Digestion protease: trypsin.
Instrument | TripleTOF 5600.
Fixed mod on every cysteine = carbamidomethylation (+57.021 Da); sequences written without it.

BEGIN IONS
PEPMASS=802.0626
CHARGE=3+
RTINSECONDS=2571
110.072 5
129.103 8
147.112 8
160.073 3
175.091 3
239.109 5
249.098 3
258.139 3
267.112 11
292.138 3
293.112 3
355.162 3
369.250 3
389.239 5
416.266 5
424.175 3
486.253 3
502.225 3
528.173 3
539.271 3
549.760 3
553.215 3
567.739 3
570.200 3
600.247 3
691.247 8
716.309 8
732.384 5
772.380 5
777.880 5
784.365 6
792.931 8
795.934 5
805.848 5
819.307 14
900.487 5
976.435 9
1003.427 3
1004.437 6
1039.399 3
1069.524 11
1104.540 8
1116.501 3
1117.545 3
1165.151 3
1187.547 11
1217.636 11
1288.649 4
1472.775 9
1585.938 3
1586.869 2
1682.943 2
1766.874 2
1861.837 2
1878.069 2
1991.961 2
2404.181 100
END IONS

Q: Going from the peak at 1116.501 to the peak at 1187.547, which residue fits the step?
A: The distance between the peaks is 71.046, which fits the residue mass of alanine (A), 71.037.

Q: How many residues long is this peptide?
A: The peptide is 20 residues long.

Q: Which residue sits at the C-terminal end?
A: K, that is, lysine.

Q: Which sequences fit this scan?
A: HETCYQIALAIKDEVEDLEK (confidence 0.99)

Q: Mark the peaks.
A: 110.072 immonium H; 129.103 y1-H2O; 147.112 y1; 249.098 b2-H2O; 267.112 b2; 369.250 int. IALA; 389.239 y3; 486.253 y4-H2O; 502.225 b8^2+; 549.760 b9-H2O^2+; 691.247 b5; 732.384 y6; 772.380 b13^2+; 819.307 b6; 976.435 y8; 1003.427 b8; 1069.524 y18^2+; 1104.540 y9; 1116.501 b9; 1187.547 b10; 1217.636 y10; 1288.649 y11; 1472.775 y13

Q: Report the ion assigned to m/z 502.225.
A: m/z 502.225 corresponds to b8^2+, i.e. the first 8 residues (HETCYQIA), charge 2+.

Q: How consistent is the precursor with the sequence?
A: The theoretical m/z is 802.0615, which gives an error of +1.3 ppm.

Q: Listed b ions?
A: b2, b5, b6, b8, b9, b10 and b13.

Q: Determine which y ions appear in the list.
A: y1, y3, y6, y8, y9, y10, y11, y13 and y18.